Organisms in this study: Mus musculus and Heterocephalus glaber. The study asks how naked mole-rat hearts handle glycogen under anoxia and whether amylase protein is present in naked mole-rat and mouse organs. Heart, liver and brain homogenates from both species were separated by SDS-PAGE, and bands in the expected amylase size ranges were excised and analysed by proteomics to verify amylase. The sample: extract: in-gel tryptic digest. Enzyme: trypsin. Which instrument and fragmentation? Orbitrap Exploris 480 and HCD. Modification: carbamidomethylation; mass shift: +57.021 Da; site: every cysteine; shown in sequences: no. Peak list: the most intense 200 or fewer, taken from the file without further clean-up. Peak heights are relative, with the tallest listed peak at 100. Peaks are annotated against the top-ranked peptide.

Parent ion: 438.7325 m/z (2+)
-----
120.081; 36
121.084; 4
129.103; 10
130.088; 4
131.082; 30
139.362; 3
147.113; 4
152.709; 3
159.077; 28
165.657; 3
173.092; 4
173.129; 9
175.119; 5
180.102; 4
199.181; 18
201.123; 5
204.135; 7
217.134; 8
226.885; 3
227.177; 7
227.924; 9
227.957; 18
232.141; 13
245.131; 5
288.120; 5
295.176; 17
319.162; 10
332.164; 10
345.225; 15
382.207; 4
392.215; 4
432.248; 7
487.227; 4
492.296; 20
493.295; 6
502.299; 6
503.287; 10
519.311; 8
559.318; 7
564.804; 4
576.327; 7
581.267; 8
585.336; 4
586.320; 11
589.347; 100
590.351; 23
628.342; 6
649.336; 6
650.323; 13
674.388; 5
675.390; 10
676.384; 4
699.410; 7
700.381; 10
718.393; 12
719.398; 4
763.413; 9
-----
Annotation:
- y5, 589.347
- imm(F), 120.081
- a2, 131.082
- b2, 159.077
- y5 isotope, 590.351
- y4, 492.296
- y5^2+, 295.176
- y3, 345.225
- y2, 232.141
- y6, 718.393
- y6-H2O, 700.381
- int. PF-CO, 217.134
- y4 isotope, 493.295
- y1, 175.119
- int. PF, 245.131
- b3, 288.120
- y6 isotope, 719.398
- imm(F) isotope, 121.084
Sequence: SAEPFLGR (confidence 99%)
Modified residues: none | Formula: C39H61N11O12 | Calculated monoisotopic mass: 875.4501 Da | Mass error: +0.4 ppm | Share of listed intensity explained: 55% | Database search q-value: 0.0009 | Protein: Sarcosine dehydrogenase, mitochondrial (SARDH, A0A0P6JXI3) | Precursor neutral mass: 875.450 Da | Order taken from the database: S1-A2